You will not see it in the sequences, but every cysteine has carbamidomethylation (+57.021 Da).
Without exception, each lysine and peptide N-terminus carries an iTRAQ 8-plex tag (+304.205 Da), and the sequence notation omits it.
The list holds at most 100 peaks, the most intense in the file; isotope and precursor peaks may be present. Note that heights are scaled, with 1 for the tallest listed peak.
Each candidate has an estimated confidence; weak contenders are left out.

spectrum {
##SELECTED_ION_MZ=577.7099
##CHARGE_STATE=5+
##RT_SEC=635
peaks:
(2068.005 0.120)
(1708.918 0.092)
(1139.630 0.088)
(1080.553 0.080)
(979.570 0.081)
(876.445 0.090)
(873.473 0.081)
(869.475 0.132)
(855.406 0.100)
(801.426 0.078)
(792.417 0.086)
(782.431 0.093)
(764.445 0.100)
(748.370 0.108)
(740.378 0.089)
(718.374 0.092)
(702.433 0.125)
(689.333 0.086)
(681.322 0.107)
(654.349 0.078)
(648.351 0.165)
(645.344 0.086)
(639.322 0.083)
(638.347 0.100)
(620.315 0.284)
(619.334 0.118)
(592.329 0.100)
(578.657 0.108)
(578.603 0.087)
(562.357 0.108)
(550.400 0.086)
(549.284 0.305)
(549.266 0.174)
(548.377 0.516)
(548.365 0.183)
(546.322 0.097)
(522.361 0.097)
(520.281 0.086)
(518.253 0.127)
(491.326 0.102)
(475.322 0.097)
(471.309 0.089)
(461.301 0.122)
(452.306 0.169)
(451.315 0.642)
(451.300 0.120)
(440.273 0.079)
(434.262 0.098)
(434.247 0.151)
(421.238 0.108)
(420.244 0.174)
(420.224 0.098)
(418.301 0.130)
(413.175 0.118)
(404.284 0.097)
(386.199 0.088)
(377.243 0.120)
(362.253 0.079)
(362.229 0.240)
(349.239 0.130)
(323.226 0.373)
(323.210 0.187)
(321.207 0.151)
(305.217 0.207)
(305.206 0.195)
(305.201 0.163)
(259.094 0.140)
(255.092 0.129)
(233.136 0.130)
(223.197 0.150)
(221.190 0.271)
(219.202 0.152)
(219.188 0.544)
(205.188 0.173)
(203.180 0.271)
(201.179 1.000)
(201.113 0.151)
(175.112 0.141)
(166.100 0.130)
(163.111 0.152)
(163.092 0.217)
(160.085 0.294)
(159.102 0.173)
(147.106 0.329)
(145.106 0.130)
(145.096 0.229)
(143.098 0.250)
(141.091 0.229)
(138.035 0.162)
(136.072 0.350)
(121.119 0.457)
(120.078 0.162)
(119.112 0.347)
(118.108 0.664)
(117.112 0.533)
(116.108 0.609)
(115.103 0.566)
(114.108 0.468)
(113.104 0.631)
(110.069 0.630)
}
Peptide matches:
- EDAQQEEAAKEDDVVAPK - strong, 90%
Mods: only the fixed ones
Chemical formula: C102[13C]21H202N31[15N]3O44
Monoisotopic mass: 2883.5230 Da
Intensity explained: 34%
Cleavages seen: 9 of 17
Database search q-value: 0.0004
Observed mass: 2883.513 Da
Order taken from the database: E6-K10, E11-D13, V14-A16
Peak labels: 113.104 reporter ion, 114.108 reporter ion, 115.103 reporter ion, 116.108 reporter ion, 117.112 reporter ion, 118.108 reporter ion, 119.112 reporter ion, 121.119 reporter ion, 305.217 whole tag, 434.262 b1, 451.315 y1, 548.377 y2, 549.284 b2, 592.329 a3, 620.315 b3, 748.370 b4, 876.445 b5, 1708.918 b10, 2068.005 b13

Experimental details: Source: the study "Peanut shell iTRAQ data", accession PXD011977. Organism of origin: Arachis hypogaea. Conditions of this sample: run type: fraction series; material: shell; extract: high-pH reversed-phase peptide fraction; itraq channels: mixed treatment conditions. Enzyme used for proteolysis: trypsin. Mass spectrometer: TripleTOF 5600.